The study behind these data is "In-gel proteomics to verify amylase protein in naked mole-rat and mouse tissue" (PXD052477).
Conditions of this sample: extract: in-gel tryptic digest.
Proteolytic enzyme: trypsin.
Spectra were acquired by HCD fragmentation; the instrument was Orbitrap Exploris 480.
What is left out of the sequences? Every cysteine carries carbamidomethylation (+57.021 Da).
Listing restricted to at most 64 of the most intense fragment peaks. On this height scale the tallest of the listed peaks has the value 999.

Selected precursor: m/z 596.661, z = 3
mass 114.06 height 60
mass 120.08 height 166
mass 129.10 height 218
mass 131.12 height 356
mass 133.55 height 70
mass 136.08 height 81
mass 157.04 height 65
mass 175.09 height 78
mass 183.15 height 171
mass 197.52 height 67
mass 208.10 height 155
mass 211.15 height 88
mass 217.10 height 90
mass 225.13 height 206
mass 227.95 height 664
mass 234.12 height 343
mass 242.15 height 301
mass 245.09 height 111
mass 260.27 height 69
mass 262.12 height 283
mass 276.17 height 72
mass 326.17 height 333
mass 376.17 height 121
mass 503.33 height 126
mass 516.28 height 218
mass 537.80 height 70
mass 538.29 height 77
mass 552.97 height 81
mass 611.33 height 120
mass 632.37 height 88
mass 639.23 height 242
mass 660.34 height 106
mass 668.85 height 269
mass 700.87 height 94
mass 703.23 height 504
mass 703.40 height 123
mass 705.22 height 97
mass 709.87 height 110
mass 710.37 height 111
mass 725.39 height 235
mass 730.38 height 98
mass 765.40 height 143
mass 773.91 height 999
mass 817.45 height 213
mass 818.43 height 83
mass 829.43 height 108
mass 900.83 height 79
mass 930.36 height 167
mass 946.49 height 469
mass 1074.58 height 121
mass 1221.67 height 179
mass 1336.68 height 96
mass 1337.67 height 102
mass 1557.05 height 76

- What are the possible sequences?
  LQPLDFKENAELSRK - 99%

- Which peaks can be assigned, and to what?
  120.08: Imm-F
129.10: y1-H2O
183.15: internal PL-CO
211.15: internal PL
225.13: b2-NH3
242.15: b2
276.17: internal FK
326.17: internal PLD
503.33: y4
516.28: y13^3
537.80: y9^2
538.29: y9^2 iso1
611.33: y10^2
632.37: y5
660.34: y11-NH3^2
668.85: y11^2
703.40: y6
725.39: y12^2
730.38: internal PLDFKE
765.40: y13-NH3^2
773.91: y13^2
817.45: y7
829.43: y14-NH3^2
946.49: y8
1074.58: y9
1221.67: y10
1336.68: y11